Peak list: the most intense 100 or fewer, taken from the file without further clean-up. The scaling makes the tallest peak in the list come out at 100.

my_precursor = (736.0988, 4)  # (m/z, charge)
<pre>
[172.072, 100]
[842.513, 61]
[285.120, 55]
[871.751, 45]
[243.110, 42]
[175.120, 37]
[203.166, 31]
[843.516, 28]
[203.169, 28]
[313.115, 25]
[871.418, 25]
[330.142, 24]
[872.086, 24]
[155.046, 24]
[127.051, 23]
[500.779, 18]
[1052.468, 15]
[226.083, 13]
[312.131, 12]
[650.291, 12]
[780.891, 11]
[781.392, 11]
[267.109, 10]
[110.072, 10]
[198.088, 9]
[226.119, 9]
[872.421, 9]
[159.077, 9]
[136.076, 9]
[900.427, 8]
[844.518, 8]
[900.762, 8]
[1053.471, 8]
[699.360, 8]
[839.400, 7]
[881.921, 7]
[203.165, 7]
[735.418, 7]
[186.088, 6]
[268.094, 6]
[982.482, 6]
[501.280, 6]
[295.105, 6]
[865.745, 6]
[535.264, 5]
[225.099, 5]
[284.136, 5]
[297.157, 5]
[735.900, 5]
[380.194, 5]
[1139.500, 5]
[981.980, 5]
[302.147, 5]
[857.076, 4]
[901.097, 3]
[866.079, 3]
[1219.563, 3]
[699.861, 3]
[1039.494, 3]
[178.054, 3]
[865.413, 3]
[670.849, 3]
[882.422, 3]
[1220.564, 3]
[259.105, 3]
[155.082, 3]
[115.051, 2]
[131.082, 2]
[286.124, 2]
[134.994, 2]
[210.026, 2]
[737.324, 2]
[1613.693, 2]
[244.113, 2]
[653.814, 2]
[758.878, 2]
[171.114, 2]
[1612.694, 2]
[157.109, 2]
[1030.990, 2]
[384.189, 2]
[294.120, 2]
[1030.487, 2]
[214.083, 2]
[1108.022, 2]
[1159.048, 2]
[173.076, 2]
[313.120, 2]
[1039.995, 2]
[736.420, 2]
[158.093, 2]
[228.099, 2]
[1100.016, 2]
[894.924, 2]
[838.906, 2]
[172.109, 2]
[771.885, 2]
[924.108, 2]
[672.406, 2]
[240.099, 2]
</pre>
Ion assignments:
Imm-H: 110.072
int. AS-CO: 131.082
Imm-Y: 136.076
b(2)-NH3: 155.046
int. PG: 155.082
y(1)-H2O: 157.109
y(1)-NH3: 158.093
int. AS: 159.077
b(2): 172.072
b(2) iso1: 173.076
y(1): 175.120
int. NA: 186.088
b(3)-H2O: 225.099
b(3)-NH3: 226.083
int. PQ: 226.119
b(3): 243.110
b(3) iso1: 244.113
int. PGAA: 297.157
a(4): 302.147
b(4)-H2O: 312.131
b(4)-NH3: 313.115
b(4): 330.142
y(8) 2+: 500.779
y(8) 2+ iso1: 501.280
int. PGAATH: 535.264
y(11) 2+: 670.849
y(12) 2+: 699.360
y(12) 2+ iso1: 699.861
y(13)-H2O 2+: 771.885
y(13) 2+: 780.891
y(13) 2+ iso1: 781.392
y(24) 3+: 871.418
y(24) 3+ iso1: 871.751
y(24) 3+ iso2: 872.086
y(24) 3+ iso3: 872.421
y(15) 2+: 881.921
y(15) 2+ iso1: 882.422
y(25) 3+: 900.427
y(25) 3+ iso1: 900.762
y(25) 3+ iso2: 901.097
y(26) 3+: 924.108
y(17) 2+: 981.980
y(17) 2+ iso1: 982.482
y(18)-H2O 2+: 1030.487
y(18)-H2O 2+ iso1: 1030.990
y(18) 2+: 1039.494
y(18) 2+ iso1: 1039.995
y(19) 2+: 1108.022
Peptide: GNASPGAATHDSLSDYGPQDSRPTPMRR
ID confidence: 99%
Modifications: none
Formula: C120H189N41O44S
Intensity explained: 58%
Protein's organism: Homo sapiens
Neutral mass: 2940.366 Da

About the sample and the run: The sample comes from Homo sapiens. Experimental condition: strain: U2OS; material: cells; method: Q Exactive HF; fraction: F2. Proteins were subjected to digestion with trypsin. Method used for fragmentation: HCD.